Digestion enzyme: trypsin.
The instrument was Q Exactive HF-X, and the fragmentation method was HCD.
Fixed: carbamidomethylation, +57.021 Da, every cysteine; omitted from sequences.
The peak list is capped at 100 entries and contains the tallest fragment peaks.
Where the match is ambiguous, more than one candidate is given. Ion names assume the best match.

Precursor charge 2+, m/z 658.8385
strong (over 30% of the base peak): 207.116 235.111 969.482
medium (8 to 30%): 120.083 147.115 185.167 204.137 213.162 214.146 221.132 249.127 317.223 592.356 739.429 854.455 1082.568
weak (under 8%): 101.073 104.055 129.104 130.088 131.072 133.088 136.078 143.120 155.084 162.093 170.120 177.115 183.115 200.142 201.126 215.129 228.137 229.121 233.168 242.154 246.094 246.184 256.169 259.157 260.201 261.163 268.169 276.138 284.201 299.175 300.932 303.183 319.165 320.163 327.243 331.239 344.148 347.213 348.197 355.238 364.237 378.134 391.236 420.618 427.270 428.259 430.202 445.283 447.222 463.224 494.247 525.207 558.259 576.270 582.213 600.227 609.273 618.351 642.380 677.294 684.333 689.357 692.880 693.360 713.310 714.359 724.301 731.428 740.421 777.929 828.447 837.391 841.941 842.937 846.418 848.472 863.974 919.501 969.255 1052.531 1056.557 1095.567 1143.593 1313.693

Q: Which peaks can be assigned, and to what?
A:
207.116,a2
235.111,b2
969.482,y8
1082.568,y9
120.083,F immonium
147.115,y1
854.455,y7
739.429,y6
592.356,y5
317.223,y3
130.088,y1-17
129.104,y1-18
445.283,y4
229.121,int LD
233.168,int FL-28
201.126,int LD-28
344.148,int LDD
348.197,b3
101.073,Q immonium
463.224,b4
246.184,y2
525.207,int DDFF
299.175,int QAV
261.163,int FL
276.138,int FQ
378.134,int DDF
427.270,y4-18
428.259,y4-17
494.247,int FFQA

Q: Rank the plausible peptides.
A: SFLDDFFQAVK (confidence 0.99)
Looks chimeric with: TFATGIAGISHAADSLMAIK (3+, m/z 659.02): b2 249.127, y2 260.201, b3 320.163, y3 331.239, y8 848.472, b10 919.501, b11 1056.557, y11 1143.593